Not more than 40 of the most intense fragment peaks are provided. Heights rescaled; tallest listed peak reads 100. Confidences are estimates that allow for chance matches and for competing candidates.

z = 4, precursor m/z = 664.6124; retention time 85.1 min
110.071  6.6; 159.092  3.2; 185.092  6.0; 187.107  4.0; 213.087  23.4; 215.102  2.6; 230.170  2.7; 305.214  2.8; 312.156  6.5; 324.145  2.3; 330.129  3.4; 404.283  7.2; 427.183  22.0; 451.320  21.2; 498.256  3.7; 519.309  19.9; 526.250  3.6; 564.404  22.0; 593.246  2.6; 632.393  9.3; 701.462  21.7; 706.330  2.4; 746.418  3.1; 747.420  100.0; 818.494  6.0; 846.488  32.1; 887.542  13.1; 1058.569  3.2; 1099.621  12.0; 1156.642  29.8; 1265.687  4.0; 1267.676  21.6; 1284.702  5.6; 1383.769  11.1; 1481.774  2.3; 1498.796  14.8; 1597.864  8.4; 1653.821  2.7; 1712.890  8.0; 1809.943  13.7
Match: [TMTpro]-VDIDVPDVDVQGPDWHLK[TMTpro] (0.99)
Molecular formula: C108[13C]14H189N25[15N]4O36
Precursor mass error: +0.1 ppm
Intensity explained: 96%
Cleavages seen: 16 of 17
Precursor neutral mass: 2654.420 Da
Residues the ladder does not order: P13-D14
Fragment ions: Imm-H 110.071; Imm-W 159.092; int(PD-CO) 185.092; int(DV-CO) 187.107; int(PD) 213.087; int(DV) 215.102; whole tag 305.214; int(DVP) 312.156; int(WH) 324.145; int(DVD) 330.129; b1 404.283; int(DVPD) 427.183; y1 451.320; b2 519.309; int(PDVDV) 526.250; y2 564.404; b3 632.393; y3 701.462; b4 747.420; a5 818.494; b5 846.488; y4 887.542; b7 1058.569; y6 1099.621; y7 1156.642; y8-NH3 1267.676; y8 1284.702; y9 1383.769; b11-H2O 1481.774; y10 1498.796; y11 1597.864; y12 1712.890; y13 1809.943

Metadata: The sample derives from Rattus norvegicus. Experimental condition: material: hippocampus; time: young adult (8 weeks old at start); tmt mix: ethanol gavage and water gavage rats; fraction: 20. The sample was digested using trypsin. Data were collected on Q Exactive HF.